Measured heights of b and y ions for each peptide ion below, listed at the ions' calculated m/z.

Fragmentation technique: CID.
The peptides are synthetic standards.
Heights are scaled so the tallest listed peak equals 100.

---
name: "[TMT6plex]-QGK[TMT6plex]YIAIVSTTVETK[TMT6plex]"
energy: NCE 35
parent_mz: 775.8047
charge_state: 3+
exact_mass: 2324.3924
peaks:
- [358.229, 2, "b1"]
- [376.276, 15, "y1"]
- [386.758, 3, "b3++"]
- [454.269, 6, "y6++"]
- [468.289, 11, "b4++"]
- [477.323, 25, "y2"]
- [524.831, 34, "b5++"]
- [560.350, 55, "b6++"]
- [603.861, 4, "y9++"]
- [606.366, 49, "y3"]
- [616.892, 73, "b7++"]
- [666.426, 100, "b8++"]
- [695.921, 3, "y11++"]
- [705.434, 37, "y4"]
- [709.942, 49, "b9++"]
- [760.466, 5, "b10++"]
- [806.482, 25, "y5"]
- [810.990, 21, "b11++"]
- [860.524, 11, "b12++"]
- [907.530, 21, "y6"]
- [925.045, 46, "b13++"]
- [935.571, 1, "b4"]
- [975.569, 21, "b14++"]
- [984.593, 7, "y14++"]
- [994.562, 41, "y7"]
- [1048.656, 8, "b5"]
- [1093.630, 18, "y8"]
- [1119.693, 4, "b6"]
- [1206.714, 5, "y9"]
- [1232.777, 4, "b7"]
- [1277.751, 5, "y10"]
- [1331.845, 3, "b8"]

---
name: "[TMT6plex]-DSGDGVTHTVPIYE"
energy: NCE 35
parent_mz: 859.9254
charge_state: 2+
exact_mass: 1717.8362
peaks:
- [311.124, 16, "y2"]
- [345.197, 3, "b1"]
- [499.741, 4, "b8++"]
- [521.261, 58, "y4"]
- [529.779, 1, "y9++"]
- [550.265, 16, "b9++"]
- [599.799, 24, "b10++"]
- [604.278, 19, "b4"]
- [615.804, 5, "y11++"]
- [620.329, 7, "y5"]
- [648.325, 5, "b11++"]
- [661.299, 2, "b5"]
- [687.830, 2, "y13++"]
- [704.867, 30, "b12++"]
- [721.377, 4, "y6"]
- [760.367, 12, "b6"]
- [786.399, 45, "b13++"]
- [959.483, 2, "y8"]
- [998.474, 8, "b8"]
- [1099.522, 12, "b9"]
- [1115.573, 8, "y10"]
- [1198.590, 100, "b10"]
- [1374.654, 2, "y13"]

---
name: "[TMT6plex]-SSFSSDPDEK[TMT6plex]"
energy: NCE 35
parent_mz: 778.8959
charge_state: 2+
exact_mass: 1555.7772
peaks:
- [317.202, 2, "b1"]
- [376.276, 8, "y1"]
- [404.234, 1, "b2"]
- [505.318, 40, "y2"]
- [551.303, 5, "b3"]
- [620.345, 1, "y3"]
- [638.335, 8, "b4"]
- [717.398, 94, "y4"]
- [725.367, 3, "b5"]
- [832.425, 3, "y5"]
- [840.394, 100, "b6"]
- [919.457, 2, "y6"]
- [1006.489, 4, "y7"]
- [1052.473, 30, "b8"]
- [1153.557, 3, "y8"]
- [1181.516, 5, "b9"]
- [1240.589, 2, "y9"]

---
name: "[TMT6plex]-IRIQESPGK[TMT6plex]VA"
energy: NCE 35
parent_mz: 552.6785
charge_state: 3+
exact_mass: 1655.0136
peaks:
- [189.123, 2, "y2"]
- [250.181, 8, "b2++"]
- [306.723, 3, "b3++"]
- [343.254, 3, "b1"]
- [350.731, 41, "y5++"]
- [370.753, 14, "b4++"]
- [394.247, 5, "y6++"]
- [435.274, 78, "b5++"]
- [458.769, 3, "y7++"]
- [478.790, 51, "b6++"]
- [499.355, 5, "b2"]
- [522.798, 83, "y8++"]
- [527.316, 7, "b7++"]
- [546.381, 36, "y3"]
- [603.403, 24, "y4"]
- [612.439, 8, "b3"]
- [657.391, 17, "y10++"]
- [700.456, 100, "y5"]
- [734.456, 12, "b9++"]
- [740.498, 10, "b4"]
- [787.488, 39, "y6"]
- [869.541, 8, "b5"]
- [916.530, 5, "y7"]
- [956.573, 14, "b6"]
- [1110.647, 2, "b8"]
- [1157.673, 2, "y9"]

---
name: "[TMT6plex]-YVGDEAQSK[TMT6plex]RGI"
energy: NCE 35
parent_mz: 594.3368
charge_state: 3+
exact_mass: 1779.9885
peaks:
- [393.234, 6, "b1"]
- [459.290, 1, "y6++"]
- [492.302, 5, "b2"]
- [494.809, 34, "y7++"]
- [549.323, 3, "b3"]
- [559.330, 100, "y8++"]
- [616.843, 1, "y9++"]
- [645.354, 4, "y10++"]
- [664.350, 49, "b4"]
- [694.888, 13, "y11++"]
- [718.893, 4, "b9++"]
- [789.514, 1, "y5"]
- [793.393, 21, "b5"]
- [864.430, 3, "b6"]

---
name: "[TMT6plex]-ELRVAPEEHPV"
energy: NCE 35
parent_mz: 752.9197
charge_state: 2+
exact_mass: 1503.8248
peaks:
- [215.139, 2, "y2"]
- [352.198, 2, "y3"]
- [359.213, 2, "b1"]
- [481.241, 2, "y4"]
- [512.803, 6, "b7++"]
- [573.817, 1, "y10++"]
- [577.324, 24, "b8++"]
- [628.398, 4, "b3"]
- [645.854, 100, "b9++"]
- [694.380, 15, "b10++"]
- [707.336, 5, "y6"]
- [727.466, 1, "b4"]
- [778.373, 1, "y7"]
- [798.503, 6, "b5"]
- [1024.599, 11, "b7"]
- [1146.627, 2, "y10"]
- [1153.641, 15, "b8"]
- [1290.700, 18, "b9"]

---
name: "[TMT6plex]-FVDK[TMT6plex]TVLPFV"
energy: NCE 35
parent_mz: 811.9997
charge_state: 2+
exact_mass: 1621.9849
peaks:
- [362.207, 6, "y3"]
- [377.239, 2, "b1"]
- [475.292, 4, "y4"]
- [476.307, 1, "b2"]
- [525.323, 7, "b5++"]
- [574.360, 4, "y5"]
- [574.858, 31, "b6++"]
- [591.334, 14, "b3"]
- [631.400, 100, "b7++"]
- [679.926, 5, "b8++"]
- [753.460, 18, "b9++"]
- [1032.666, 11, "y7"]
- [1049.640, 2, "b5"]
- [1147.692, 3, "y8"]
- [1148.708, 10, "b6"]
- [1246.761, 2, "y9"]
- [1261.792, 26, "b7"]

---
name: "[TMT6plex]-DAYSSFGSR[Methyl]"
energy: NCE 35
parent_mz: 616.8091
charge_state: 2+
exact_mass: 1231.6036
peaks:
- [189.135, 10, "y1"]
- [276.167, 2, "y2"]
- [333.188, 5, "y3"]
- [345.197, 86, "b1"]
- [409.196, 1, "y7++"]
- [416.234, 37, "b2"]
- [480.257, 10, "y4"]
- [567.289, 18, "y5"]
- [579.298, 44, "b3"]
- [654.321, 33, "y6"]
- [666.330, 22, "b4"]
- [753.362, 33, "b5"]
- [817.384, 41, "y7"]
- [888.421, 100, "y8"]
- [900.430, 31, "b6"]
- [957.452, 34, "b7"]
- [1044.484, 53, "b8"]

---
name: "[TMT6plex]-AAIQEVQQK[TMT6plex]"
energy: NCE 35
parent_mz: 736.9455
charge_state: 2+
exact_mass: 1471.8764
peaks:
- [301.207, 44, "b1"]
- [372.244, 82, "b2"]
- [376.276, 52, "y1"]
- [485.328, 82, "b3"]
- [494.785, 2, "y6++"]
- [504.334, 50, "y2"]
- [551.327, 2, "y7++"]
- [586.845, 49, "y8++"]
- [613.387, 71, "b4"]
- [632.393, 74, "y3"]
- [731.461, 48, "y4"]
- [742.430, 43, "b5"]
- [841.498, 66, "b6"]
- [860.504, 58, "y5"]
- [969.557, 43, "b7"]
- [988.562, 100, "y6"]
- [1097.615, 28, "b8"]
- [1101.646, 48, "y7"]
- [1172.684, 46, "y8"]

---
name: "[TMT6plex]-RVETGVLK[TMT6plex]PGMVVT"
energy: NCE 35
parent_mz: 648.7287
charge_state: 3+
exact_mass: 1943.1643
peaks:
- [307.695, 3, "b3++"]
- [386.271, 4, "b1"]
- [436.264, 4, "b6++"]
- [449.243, 1, "y4"]
- [485.340, 3, "b2"]
- [492.806, 7, "b7++"]
- [603.317, 16, "y6"]
- [614.382, 1, "b3"]
- [615.378, 4, "y10++"]
- [671.435, 100, "b8++"]
- [748.472, 5, "b10++"]
- [813.992, 35, "b11++"]
- [863.526, 55, "b12++"]
- [871.520, 3, "b6"]
- [913.060, 14, "b13++"]
- [960.575, 3, "y7"]
- [984.604, 3, "b7"]

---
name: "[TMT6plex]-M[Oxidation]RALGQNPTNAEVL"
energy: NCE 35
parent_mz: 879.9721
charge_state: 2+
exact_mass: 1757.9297
peaks:
- [508.779, 3, "b7++"]
- [607.829, 3, "b9++"]
- [664.851, 16, "b10++"]
- [691.873, 5, "y13++"]
- [700.369, 16, "b11++"]
- [717.428, 7, "b4"]
- [743.393, 14, "y7"]
- [764.891, 100, "b12++"]
- [774.449, 5, "b5"]
- [814.425, 67, "b13++"]
- [857.436, 3, "y8"]
- [902.508, 7, "b6"]
- [1016.551, 21, "b7"]
- [1042.516, 3, "y10"]
- [1214.651, 3, "b9"]
- [1328.694, 2, "b10"]
- [1382.739, 3, "y13"]
- [1399.731, 2, "b11"]

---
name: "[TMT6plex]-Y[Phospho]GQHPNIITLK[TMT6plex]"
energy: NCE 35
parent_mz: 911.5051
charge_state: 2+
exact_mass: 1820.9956
peaks:
- [376.276, 48, "y1"]
- [446.699, 20, "b5++"]
- [473.200, 13, "b1"]
- [489.360, 26, "y2"]
- [503.721, 5, "b6++"]
- [530.221, 7, "b2"]
- [560.263, 3, "b7++"]
- [590.407, 49, "y3"]
- [616.805, 1, "b8++"]
- [646.898, 5, "y9++"]
- [658.280, 35, "b3"]
- [667.329, 4, "b9++"]
- [675.409, 5, "y10++"]
- [703.492, 28, "y4"]
- [723.871, 1, "b10++"]
- [795.339, 90, "b4"]
- [816.576, 14, "y5"]
- [892.392, 10, "b5"]
- [930.619, 9, "y6"]
- [1006.435, 16, "b6"]
- [1027.671, 100, "y7"]
- [1119.519, 15, "b7"]
- [1164.730, 14, "y8"]
- [1232.603, 23, "b8"]
- [1333.650, 5, "b9"]
- [1349.810, 12, "y10"]
- [1446.734, 13, "b10"]